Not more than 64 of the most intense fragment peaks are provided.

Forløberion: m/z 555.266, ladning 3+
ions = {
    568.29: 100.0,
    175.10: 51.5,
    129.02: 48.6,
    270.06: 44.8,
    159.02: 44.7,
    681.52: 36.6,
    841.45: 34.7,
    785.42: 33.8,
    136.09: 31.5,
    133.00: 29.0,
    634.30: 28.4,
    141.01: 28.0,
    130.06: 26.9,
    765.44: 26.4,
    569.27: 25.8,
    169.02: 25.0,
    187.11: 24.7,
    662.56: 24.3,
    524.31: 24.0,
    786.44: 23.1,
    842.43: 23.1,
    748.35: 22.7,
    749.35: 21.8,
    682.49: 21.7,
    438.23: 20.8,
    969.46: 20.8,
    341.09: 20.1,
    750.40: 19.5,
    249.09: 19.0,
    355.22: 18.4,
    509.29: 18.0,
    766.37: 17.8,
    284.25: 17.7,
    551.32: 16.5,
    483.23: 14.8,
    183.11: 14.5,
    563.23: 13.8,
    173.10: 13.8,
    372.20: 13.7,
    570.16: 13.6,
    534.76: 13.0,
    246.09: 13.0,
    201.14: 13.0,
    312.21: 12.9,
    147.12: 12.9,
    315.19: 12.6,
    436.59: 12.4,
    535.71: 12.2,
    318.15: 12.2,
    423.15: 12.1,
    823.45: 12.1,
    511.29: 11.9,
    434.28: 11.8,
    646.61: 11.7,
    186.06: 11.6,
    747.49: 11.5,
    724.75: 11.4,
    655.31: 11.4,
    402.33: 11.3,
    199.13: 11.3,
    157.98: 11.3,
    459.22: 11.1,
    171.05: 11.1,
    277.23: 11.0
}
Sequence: APGDPAWQC(+57.02)IGAQHR (firm)
Molecular formula: C71H106N24O21S
Calculated mass: 1662.7685 Da
Bonds covered: 11 of 14
Residues the ladder does not order: A1-P2, G3-D4, A12-Q13
Assigned peaks:
568.29,y_5
175.10,y_1
159.02,immonium W
681.52,y_6
841.45,y_7
569.27,y_5 13C
169.02,b_2
662.56,y_11^2
842.43,y_7 13C
748.35,y_13^2
438.23,b_5
969.46,y_8
341.09,b_4
509.29,b_6
551.32,y_5-NH3
483.23,b_9-H2O^2
312.21,y_2
823.45,b_8
511.29,y_4

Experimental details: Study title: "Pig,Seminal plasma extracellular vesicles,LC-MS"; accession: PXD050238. The sample was obtained from Sus scrofa domesticus. Protease for the digest: trypsin. Spectra were acquired by HCD fragmentation; the instrument was Orbitrap Fusion. Fragment tolerance: 0.5 m/z.